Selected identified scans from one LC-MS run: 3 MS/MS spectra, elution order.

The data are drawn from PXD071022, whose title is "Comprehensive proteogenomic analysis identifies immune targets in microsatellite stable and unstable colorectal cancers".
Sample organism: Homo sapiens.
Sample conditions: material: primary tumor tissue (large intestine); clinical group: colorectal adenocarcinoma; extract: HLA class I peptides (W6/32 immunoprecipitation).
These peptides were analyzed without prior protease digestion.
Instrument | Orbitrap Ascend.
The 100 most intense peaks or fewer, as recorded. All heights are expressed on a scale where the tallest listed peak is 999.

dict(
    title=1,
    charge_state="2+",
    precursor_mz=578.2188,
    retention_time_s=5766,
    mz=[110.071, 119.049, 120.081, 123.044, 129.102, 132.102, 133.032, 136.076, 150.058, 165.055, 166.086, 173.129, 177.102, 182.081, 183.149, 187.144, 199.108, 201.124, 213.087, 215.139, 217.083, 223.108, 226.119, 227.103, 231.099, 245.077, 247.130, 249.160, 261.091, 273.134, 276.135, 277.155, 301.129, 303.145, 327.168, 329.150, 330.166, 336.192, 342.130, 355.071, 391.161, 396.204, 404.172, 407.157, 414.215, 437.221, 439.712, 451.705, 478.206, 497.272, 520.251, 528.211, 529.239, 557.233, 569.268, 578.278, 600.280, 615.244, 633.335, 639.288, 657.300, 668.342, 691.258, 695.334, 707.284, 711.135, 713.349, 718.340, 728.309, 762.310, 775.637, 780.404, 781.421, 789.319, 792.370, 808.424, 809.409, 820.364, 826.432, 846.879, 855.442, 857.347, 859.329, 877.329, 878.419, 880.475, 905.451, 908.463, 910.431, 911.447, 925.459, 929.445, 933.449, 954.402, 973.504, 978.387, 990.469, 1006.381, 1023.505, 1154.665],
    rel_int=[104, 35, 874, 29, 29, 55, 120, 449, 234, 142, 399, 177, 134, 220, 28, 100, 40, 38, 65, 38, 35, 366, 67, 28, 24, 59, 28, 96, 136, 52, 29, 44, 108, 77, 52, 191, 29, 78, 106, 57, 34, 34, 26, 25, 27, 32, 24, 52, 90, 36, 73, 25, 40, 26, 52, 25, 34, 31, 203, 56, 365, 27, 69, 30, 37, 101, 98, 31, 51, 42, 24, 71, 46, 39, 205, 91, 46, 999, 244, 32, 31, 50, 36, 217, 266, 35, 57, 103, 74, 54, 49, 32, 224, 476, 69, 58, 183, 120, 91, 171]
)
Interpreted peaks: y1 +M at 150.058, b4 at 528.211, b5 +S at 615.244, b6 +F at 762.310, b7 +D at 877.329, b8 +E at 1006.381, y2-H2O at 261.091, b7-H2O at 859.329, a8 at 978.387, immonium F at 120.081
Matches: {"WPDESFDEM": 0.98}
PTMs: none
Share of listed intensity explained: 16%
From protein: MOB-like protein phocein (MOB4, Q9Y3A3)
Location: 25-33
Protein's organism: Homo sapiens
Looks chimeric with: HYIDAGYLGF, 2+, precursor 578.28. Ions: y1 at 166.086, y2 at 223.108, b2 at 301.129, y3 at 336.192, b3 at 414.215, b4 at 529.239, b5 at 600.280, b6 at 657.300, b7 at 820.364, b8 at 933.449, b9 at 990.469

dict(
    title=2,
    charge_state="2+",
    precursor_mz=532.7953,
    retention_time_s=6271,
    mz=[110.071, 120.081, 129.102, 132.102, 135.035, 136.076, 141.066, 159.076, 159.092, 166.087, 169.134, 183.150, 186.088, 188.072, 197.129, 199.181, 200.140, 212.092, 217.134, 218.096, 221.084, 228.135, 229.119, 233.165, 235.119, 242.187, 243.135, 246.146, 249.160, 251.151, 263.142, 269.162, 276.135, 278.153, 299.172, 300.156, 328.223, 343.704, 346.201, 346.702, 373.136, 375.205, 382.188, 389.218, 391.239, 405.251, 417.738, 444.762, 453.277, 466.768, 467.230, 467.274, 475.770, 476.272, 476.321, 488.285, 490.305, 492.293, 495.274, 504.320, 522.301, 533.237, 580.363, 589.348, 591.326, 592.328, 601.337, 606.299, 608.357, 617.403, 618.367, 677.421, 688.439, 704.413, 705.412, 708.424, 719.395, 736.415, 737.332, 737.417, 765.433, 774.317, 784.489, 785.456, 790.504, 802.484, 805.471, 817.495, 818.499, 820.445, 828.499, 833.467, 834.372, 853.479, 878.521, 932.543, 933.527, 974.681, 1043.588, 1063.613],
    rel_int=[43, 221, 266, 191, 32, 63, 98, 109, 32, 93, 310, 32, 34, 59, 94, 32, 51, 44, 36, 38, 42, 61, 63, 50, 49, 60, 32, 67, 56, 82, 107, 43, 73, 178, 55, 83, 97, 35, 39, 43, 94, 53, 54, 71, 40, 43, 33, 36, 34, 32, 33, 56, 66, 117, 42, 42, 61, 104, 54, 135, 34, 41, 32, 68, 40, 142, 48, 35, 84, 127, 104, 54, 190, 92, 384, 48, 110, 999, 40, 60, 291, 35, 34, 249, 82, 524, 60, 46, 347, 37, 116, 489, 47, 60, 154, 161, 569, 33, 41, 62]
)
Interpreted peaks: y2 +KM at 278.153, y3 +L at 391.239, y4 +V at 490.305, y5 +Q at 618.367, y6 +F at 765.433, y7 +L at 878.521, b3 +GEL at 300.156, y5-NH3 at 601.337, y8-H2O²⁺ at 495.274, a2 at 159.076, immonium F at 120.081
Matches: {"GELFQVLKM": 0.90}
PTMs: none
Share of listed intensity explained: 13%
Looks chimeric with: KYLVLANML, 2+, precursor 532.81. Ions: y1 at 132.102, y2 at 263.142, b3 at 405.251, b4 at 504.320, b5 at 617.403, b6 at 688.439, b7 at 802.484, b8 at 933.527

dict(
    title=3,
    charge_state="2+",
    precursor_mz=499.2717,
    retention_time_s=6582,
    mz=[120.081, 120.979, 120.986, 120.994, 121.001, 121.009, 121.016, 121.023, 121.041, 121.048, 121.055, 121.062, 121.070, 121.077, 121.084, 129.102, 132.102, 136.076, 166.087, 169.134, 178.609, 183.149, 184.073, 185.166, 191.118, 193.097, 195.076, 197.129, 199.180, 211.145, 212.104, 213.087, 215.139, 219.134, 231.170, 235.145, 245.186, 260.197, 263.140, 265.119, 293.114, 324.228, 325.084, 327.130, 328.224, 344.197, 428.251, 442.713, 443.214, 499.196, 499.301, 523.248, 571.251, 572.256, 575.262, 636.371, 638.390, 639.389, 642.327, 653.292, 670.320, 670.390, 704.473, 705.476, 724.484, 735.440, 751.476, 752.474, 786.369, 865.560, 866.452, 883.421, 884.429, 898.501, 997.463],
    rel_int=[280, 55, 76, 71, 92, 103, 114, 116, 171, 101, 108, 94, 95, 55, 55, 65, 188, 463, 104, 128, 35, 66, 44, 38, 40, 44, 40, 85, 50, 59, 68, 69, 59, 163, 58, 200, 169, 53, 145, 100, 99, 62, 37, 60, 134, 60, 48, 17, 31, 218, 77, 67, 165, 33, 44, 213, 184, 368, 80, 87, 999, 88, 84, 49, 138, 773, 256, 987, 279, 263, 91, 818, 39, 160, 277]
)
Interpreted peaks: y1 +L at 132.102, y2 +V at 231.170, y3 +P at 328.224, b2 +NP at 212.104, b3 +D at 327.130, b5 +PF at 571.251, b6 +V at 670.320, b2-NH3 at 195.076, b6-NH3 at 653.292, a6 at 642.327, immonium F at 120.081, b5 M+1 at 572.256
Matches: {"NPDPFVPVL": 0.99}
PTMs: none
Share of listed intensity explained: 19%
From protein: HEAT repeat-containing protein 1 (HEATR1, Q9H583)
Location: 1685-1693
Protein's organism: Homo sapiens